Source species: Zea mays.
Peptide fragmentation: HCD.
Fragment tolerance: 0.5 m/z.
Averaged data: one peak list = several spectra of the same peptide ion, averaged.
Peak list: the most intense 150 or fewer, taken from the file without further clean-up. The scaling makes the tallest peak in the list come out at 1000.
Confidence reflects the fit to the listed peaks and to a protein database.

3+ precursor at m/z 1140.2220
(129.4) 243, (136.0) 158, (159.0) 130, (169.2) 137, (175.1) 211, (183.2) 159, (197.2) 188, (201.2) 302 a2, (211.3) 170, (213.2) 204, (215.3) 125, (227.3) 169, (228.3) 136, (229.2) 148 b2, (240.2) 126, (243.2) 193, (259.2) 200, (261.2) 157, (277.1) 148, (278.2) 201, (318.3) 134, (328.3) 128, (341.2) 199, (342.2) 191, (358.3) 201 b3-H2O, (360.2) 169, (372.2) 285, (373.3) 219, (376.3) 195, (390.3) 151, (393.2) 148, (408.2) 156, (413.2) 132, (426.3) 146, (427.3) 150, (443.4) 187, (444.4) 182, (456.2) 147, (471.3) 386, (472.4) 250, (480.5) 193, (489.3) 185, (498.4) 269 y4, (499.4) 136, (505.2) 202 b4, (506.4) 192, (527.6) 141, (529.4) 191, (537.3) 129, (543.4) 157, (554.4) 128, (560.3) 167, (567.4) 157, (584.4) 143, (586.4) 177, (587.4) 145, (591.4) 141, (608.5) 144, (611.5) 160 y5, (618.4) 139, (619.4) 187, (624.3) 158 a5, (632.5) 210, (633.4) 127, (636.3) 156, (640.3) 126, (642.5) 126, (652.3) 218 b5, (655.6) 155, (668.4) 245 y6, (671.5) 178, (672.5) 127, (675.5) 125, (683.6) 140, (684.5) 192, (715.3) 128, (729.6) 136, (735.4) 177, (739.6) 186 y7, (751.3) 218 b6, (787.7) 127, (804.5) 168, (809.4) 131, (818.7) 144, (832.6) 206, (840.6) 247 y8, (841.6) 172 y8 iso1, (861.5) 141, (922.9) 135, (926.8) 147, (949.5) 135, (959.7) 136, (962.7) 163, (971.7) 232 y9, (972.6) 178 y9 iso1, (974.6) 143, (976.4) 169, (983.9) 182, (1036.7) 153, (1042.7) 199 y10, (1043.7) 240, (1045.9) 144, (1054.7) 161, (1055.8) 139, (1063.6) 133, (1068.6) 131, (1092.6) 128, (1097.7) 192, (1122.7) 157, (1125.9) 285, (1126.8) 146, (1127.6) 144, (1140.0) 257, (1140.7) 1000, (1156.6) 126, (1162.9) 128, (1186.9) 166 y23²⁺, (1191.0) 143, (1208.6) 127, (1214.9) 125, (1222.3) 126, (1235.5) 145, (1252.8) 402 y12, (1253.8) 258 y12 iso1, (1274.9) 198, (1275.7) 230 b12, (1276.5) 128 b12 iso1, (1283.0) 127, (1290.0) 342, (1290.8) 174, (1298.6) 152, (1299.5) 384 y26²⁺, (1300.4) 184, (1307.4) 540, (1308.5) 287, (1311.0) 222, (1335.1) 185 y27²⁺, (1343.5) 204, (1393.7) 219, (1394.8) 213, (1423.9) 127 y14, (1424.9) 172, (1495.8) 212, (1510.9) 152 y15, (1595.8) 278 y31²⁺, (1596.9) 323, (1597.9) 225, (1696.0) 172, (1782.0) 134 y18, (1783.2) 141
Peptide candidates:
* DIM(ox)EM(ox)VAPAGPMYQAGTLSGNPLAMTAGIHTLK (moderate)
* DIMEM(ox)VAPAGPM(ox)YQAGTLSGNPLAMTAGIHTLK (very weak)
* DIM(ox)EMVAPAGPM(ox)YQAGTLSGNPLAMTAGIHTLK (very weak)